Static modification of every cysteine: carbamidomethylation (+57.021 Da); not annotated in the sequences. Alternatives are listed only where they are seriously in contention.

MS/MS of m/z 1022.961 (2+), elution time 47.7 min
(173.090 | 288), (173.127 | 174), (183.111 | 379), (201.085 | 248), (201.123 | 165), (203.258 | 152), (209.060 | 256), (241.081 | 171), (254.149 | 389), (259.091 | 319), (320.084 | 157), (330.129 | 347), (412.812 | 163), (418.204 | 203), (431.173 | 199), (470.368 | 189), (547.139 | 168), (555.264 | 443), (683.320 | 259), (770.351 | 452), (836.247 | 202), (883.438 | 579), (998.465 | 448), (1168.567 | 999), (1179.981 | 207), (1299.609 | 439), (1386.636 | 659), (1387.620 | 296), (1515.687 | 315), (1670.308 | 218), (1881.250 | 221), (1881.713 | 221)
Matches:
* VTAEEESMGLDLSQHNER, 99%
Elemental formula: C82H133N25O34S
Monoisotopic mass: 2043.9167 Da
Share of listed intensity explained: 75%
Bond coverage: 11 of 17
Protein: Ammonium transporter (amtB, A0A0K2G9S4)
Residues: 442-459
Protein's organism: Nitrospira moscoviensis
Observed mass: 2043.907 Da
Peaks accounted for: 173.09 = int. TA; 173.13 = a(2)+; 183.11 = b(2)-H2O+; 201.09 = int. AE; 201.12 = b(2)+; 241.08 = int. EE-H2O; 254.15 = b(3)-H2O+; 259.09 = int. EE; 330.13 = int. AEE; 418.20 = y(3)+; 431.17 = int. TAEE; 555.26 = y(4)+; 683.32 = y(5)+; 770.35 = y(6)+; 883.44 = y(7)+; 998.47 = y(8)+; 1168.57 = y(10)+; 1299.61 = y(11)+; 1386.64 = y(12)+; 1515.69 = y(13)+

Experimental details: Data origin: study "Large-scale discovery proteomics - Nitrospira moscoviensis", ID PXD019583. The analysed material came from Nitrospira moscoviensis. Soluble proteins: bead/sonication lysis, TCA precipitation, urea, DTT/IAM, trypsin, high pH RP fractionation (8 fractions). Membranes: French press, ultracentrifugation, DDM solubilisation, LysC/trypsin/chymotrypsin digests, Oasis HLB. Nano-LC DDA on Q Exactive Plus, duplicate injections. The sample: run type: fraction series; strain: M-1; genome: NZ_CP011801.1; material: cells; medium: NOB mineral salts medium with nitrite; setting: membrane bioreactor, steady state; extract: soluble protein fraction, high pH reversed-phase fractionated; fraction: high pH fraction 8. The digestion used trypsin.